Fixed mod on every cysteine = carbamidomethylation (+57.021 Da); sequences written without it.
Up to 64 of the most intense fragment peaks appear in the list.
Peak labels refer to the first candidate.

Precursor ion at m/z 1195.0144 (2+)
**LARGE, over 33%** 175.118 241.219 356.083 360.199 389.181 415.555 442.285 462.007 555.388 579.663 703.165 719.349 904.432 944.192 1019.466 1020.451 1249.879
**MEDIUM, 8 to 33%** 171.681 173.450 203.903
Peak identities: {"y1+": 175.118, "y3+": 360.199, "y6+": 719.349, "y8+": 904.432, "y9+": 1019.466, "b4-H2O+": 389.181}
Best match: GYSVLNYM(ox)SSHDDGQPFDANR, 0.90
Molecular formula: C101H145N29O37S
Intensity explained: 43%
Cleavages seen: 5 of 20
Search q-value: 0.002
Protein's organism: Flavobacterium johnsoniae
Observed mass: 2388.014 Da

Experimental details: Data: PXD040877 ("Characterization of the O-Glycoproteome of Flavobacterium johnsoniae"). The material is from Flavobacterium johnsoniae UW101. The sample: strain: UW101; extract: SDS-PAGE gel bands, trypsin digest. Proteolytic enzyme: trypsin. Tandem mass spectra were obtained on Orbitrap Fusion Lumos.